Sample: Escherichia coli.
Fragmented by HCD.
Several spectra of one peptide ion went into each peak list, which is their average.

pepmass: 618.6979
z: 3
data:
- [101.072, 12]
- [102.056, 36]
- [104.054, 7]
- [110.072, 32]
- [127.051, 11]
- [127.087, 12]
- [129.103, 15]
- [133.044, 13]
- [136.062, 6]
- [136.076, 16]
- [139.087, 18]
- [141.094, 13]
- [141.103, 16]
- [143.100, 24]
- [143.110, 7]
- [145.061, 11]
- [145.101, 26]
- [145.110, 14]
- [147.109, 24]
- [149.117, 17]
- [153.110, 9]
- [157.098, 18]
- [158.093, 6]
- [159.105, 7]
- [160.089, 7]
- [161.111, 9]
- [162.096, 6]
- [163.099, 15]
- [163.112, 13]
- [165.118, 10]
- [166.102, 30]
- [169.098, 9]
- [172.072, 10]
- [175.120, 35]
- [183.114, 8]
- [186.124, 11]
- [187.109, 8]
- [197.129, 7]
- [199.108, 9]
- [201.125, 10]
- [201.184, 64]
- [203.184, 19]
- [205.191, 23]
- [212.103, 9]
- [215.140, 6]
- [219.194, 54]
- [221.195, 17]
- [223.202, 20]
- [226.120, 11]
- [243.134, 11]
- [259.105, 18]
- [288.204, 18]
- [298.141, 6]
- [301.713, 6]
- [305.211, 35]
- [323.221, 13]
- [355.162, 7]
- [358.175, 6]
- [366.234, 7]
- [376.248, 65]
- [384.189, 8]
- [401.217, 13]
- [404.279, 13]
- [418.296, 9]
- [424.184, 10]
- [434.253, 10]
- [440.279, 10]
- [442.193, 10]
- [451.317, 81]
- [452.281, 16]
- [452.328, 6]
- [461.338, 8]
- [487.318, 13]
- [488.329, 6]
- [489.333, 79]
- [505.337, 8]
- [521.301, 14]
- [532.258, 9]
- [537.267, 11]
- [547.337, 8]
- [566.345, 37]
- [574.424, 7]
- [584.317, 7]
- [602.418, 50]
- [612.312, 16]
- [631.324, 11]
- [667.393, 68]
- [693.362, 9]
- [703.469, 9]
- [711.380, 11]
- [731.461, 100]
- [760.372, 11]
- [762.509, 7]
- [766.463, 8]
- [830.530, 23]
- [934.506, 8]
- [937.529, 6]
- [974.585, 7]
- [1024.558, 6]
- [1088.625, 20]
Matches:
* [iTRAQ8plex]-ALLEVSGNVTDK[iTRAQ8plex] | 99%
Cleavages seen: 11 of 11
Protein match: Nicotinate-nucleotide pyrophosphorylase [carboxylating] (nadC, P30011)
Protein positions: 254-265
Species: Escherichia coli
Order not fixed by the main ion series: none
Marked peaks:
- y1, 451.317
- y2, 566.345
- y3, 667.393
- y4, 766.463
- y6, 937.529
- y7, 1024.558
- b1, 376.248
- b2, 489.333
- b3, 602.418
- b4, 731.461
- b5, 830.530
- b7, 974.585
- b8, 1088.625
- a2, 461.338
- a3, 574.424
- a4, 703.469
- internal-SGN, 259.105
- internal-VSGN, 358.175
- imm(E), 102.056
- intact tag, 305.211
- y1 M+1, 452.328